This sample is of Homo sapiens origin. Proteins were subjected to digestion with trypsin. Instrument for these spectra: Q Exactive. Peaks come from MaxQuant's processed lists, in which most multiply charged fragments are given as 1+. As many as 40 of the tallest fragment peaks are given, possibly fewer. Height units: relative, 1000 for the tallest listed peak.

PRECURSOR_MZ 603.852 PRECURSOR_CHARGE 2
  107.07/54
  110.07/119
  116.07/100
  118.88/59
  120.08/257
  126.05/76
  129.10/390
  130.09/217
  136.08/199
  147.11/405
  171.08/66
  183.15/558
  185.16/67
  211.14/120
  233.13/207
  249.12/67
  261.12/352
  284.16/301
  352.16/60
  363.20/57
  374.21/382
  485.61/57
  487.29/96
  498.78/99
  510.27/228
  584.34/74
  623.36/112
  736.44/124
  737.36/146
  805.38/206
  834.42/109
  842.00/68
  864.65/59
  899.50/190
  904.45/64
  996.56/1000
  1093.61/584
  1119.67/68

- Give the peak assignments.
  147.11 (y1 +K), 363.20 (y3 +CI), 510.27 (y4 +F), 623.36 (y5 +I), 736.44 (y6 +L), 899.50 (y7 +Y), 996.56 (y8 +P), 498.78 (y8^2), 1093.61 (y9 +P), 211.14 (b2 +LP), 584.34 (b5 +PYL), 129.10 (y1-H2O), 130.09 (y1-NH3), 183.15 (a2), 233.13 (PY-CO internal), 261.12 (PY internal), 374.21 (PYL internal), 487.29 (PYLI internal), 120.08 (F immonium), 136.08 (Y immonium)

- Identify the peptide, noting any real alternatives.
  LPPYLIFCIK (99%)